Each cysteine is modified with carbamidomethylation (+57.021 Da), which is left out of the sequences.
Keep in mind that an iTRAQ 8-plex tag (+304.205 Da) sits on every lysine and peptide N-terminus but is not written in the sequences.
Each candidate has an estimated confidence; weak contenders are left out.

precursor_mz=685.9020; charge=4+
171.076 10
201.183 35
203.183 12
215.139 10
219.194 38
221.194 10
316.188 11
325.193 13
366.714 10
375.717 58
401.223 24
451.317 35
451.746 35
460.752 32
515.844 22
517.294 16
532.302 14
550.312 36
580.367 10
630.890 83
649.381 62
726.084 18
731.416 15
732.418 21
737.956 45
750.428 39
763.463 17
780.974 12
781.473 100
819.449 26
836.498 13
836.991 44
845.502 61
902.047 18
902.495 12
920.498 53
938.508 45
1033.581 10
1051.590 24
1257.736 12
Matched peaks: {"y1 +K": 451.317, "y3++ +FK": 515.844, "y4++ +E": 580.367, "y5++ +T": 630.890, "y7++ +TL": 737.956, "y8++ +S": 781.473, "y9++ +Q": 845.502, "y10++ +L": 902.047, "b3 +SGT": 550.312, "b4 +V": 649.381, "b5 +T": 750.428, "b7 +ST": 938.508, "b8 +L": 1051.590, "y9-H2O++": 836.498, "y9-NH3++": 836.991, "b3-H2O": 532.302, "b5-H2O": 732.418, "b6-H2O": 819.449, "b7-H2O": 920.498, "b8-H2O": 1033.581, "internal TL": 215.139, "internal TLT": 316.188}
Candidate: SGTVTSTLQSTLTEFKK
Reliability: 99%
Mods: only the fixed ones
Error: +0.1 ppm
Intensity explained: 67%

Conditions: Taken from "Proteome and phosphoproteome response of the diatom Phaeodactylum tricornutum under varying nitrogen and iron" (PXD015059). The sample was sourced from Phaeodactylum tricornutum. Experimental condition: material: cells; fraction: fraction 2. The mass spectrometer was LTQ Orbitrap Velos.